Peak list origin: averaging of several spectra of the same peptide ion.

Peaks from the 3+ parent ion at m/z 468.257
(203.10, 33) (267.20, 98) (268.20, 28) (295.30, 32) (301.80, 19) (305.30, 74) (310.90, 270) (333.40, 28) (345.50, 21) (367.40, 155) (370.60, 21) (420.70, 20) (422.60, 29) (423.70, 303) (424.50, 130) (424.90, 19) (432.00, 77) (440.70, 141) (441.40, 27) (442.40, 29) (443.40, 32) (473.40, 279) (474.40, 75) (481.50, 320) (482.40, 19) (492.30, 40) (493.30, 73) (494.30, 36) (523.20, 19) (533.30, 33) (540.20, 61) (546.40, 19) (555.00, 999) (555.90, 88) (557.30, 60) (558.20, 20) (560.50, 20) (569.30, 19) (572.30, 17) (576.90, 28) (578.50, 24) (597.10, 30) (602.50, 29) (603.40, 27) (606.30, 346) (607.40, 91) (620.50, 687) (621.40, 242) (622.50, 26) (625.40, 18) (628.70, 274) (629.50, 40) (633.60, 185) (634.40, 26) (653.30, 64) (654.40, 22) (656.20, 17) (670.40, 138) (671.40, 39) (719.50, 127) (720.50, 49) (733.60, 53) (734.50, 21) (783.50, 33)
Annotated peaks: 473.40 (y4), 620.50 (y5 +F), 310.90 (y5^2), 733.60 (y6 +I), 367.40 (y6^2), 423.70 (y7^2 +I), 481.50 (y8^2 +D), 555.00 (y9^2 +F), 628.70 (y10^2 +F), 295.30 (b2 +M[+15.9949]F), 442.40 (b3 +F), 557.30 (b4 +D), 670.40 (b5 +I), 783.50 (b6 +I), 267.20 (a2), 474.40 (y4+i), 558.20 (b4+i), 621.40 (y5+i), 671.40 (b5+i), 734.50 (y6+i)
Possible sequences: {"M[+15.9949]FFDIIFGRLK": "99%"}
Modified residues: oxidation on M1
Calculated mass: 1401.7479 Da
Protein match: Fatty acid synthase subunit alpha (fas2, Q10289)
Protein positions: 412-422

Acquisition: Organism(s): Schizosaccharomyces pombe. The technique used to fragment the peptides was CID. Fragment masses are of low resolution, good to about 0.5 m/z.